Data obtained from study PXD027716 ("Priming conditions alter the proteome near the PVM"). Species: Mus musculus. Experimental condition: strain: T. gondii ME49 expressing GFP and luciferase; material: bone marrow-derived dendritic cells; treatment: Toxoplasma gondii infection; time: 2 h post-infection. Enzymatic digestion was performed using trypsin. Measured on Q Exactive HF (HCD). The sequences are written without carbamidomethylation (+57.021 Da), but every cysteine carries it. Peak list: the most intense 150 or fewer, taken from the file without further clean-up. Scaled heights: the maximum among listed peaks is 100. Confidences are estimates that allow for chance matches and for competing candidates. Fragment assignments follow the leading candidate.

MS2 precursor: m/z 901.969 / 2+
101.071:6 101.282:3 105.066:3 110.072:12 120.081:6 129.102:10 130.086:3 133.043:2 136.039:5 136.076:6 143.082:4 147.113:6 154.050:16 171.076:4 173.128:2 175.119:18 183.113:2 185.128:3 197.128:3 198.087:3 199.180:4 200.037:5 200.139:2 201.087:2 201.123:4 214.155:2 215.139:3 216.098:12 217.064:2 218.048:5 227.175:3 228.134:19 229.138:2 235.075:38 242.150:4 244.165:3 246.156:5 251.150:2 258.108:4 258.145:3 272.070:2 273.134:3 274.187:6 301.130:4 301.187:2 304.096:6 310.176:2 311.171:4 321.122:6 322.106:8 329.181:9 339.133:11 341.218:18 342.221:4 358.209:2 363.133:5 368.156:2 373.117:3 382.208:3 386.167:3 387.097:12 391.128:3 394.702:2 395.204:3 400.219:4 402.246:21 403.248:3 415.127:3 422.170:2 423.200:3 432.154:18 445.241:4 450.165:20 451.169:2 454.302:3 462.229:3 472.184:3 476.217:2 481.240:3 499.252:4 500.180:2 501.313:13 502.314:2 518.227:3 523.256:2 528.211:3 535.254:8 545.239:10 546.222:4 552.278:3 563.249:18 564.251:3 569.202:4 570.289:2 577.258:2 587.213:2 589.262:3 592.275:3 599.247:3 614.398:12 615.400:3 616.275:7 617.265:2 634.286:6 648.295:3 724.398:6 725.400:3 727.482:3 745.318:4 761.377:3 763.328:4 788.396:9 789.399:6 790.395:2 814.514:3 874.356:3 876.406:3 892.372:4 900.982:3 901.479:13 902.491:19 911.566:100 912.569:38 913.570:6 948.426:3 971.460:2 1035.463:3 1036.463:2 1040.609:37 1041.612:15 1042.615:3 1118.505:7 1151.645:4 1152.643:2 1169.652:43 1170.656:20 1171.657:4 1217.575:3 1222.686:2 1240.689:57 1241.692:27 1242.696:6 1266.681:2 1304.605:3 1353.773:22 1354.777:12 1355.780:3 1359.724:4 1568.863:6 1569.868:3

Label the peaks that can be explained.
175.119 y1, 274.187 y2, 402.246 y3, 501.313 y4, 614.398 y5, 727.482 y6, 814.514 y7, 911.566 y8, 1040.609 y9, 1169.652 y10, 1240.689 y11, 1353.773 y12, 1568.863 y14, 235.075 b2, 322.106 b3, 450.165 b4, 563.249 b5, 634.286 b6, 763.328 b7, 892.372 b8, 1151.645 y10-H2O, 1222.686 y11-H2O, 171.076 b2-CH4SO, 217.064 b2-H2O, 258.108 b3-CH4SO, 304.096 b3-H2O, 386.167 b4-CH4SO, 432.154 b4-H2O, 499.252 b5-CH4SO, 545.239 b5-H2O, 546.222 b5-NH3, 570.289 b6-CH4SO, 616.275 b6-H2O, 617.265 b6-NH3, 745.318 b7-H2O, 874.356 b8-H2O, 422.170 a4, 535.254 a5, 173.128 internal SL-CO, 183.113 internal SL-H2O, 185.128 internal LA, 198.087 internal SQ-H2O, 199.180 internal LL-CO, 200.139 internal VQ-CO, 201.087 internal AE, 201.123 internal SL, 214.155 internal QL-CO, 216.098 internal SQ, 227.175 internal LL, 228.134 internal VQ, 242.150 internal QL, 311.171 internal SQL-H2O, 329.181 internal SQL, 341.218 internal LVQ, 363.133 internal M(ox)SQ, 400.219 internal SQLA, 454.302 internal LLVQ, 476.217 internal M(ox)SQL, 101.071 imm(Q), 229.138 internal VQ M+1, 342.221 internal LVQ M+1, 403.248 y3 M+1, 451.169 b4 M+1, 502.314 y4 M+1, 564.251 b5 M+1, 615.400 y5 M+1, 912.569 y8 M+1, 913.570 y8 M+2, 1041.612 y9 M+1, 1042.615 y9 M+2, 1152.643 y10-H2O M+1, 1170.656 y10 M+1, 1171.657 y10 M+2, 1241.692 y11 M+1, 1242.696 y11 M+2, 1354.777 y12 M+1, 1355.780 y12 M+2, 1569.868 y14 M+1

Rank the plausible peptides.
SM(ox)SQLAEEPSLLVQVR
Chance of being right: 99%
Alternative assignments: nothing close

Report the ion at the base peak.
The signal at m/z 911.566 corresponds to y8, namely the last 8 residues (PSLLVQVR), charge 1+.

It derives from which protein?
Schlafen family member 5 (Slfn5, Q8CBA2), residues 808 to 823 (shared; other genes: 2).